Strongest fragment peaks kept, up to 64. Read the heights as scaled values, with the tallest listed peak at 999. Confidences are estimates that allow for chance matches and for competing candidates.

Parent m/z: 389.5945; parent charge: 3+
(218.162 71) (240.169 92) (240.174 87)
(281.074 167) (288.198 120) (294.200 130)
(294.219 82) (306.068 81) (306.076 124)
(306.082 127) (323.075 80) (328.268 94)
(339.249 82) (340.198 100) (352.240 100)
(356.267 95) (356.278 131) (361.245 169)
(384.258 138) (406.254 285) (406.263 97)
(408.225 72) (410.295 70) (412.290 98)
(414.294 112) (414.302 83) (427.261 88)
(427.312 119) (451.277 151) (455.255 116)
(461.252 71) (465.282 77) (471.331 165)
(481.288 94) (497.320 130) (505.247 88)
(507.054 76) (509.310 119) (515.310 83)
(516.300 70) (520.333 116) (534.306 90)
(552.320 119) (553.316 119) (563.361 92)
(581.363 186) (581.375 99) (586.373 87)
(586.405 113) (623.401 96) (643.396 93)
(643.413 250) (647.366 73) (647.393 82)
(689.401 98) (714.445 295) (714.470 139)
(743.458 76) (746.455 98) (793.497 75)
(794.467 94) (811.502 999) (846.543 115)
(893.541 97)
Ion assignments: 361.25 [y3 +TLK], 643.41 [y6 +GPK], 714.45 [y7 +A], 811.50 [y8 +P], 406.25 [y8 2+], 356.27 [b3 +KKV], 581.38 [b6 +PAG], 471.33 [y4-H2O], 793.50 [y8-H2O], 893.54 [y9-NH3], 240.17 [b2-NH3], 563.36 [b6-H2O], 328.27 [a3]
Peptide matches:
1) KKVPAGPKTLK | 99%
Calculated monoisotopic mass: 1165.7547 Da
Bond coverage: 5 of 10
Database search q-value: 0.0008
Protein's organism: Mus musculus
Neutral mass: 1165.762 Da
Order taken from the database: K1-V3, P7-K8, T9-K11

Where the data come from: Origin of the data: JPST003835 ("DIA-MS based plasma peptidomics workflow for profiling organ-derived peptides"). Sampled organism(s): Mus musculus. Conditions of this sample: material: liver; extract: endogenous peptide extract. No protease step here; the peptides were measured undigested. Mass spectrometer: timsTOF HT.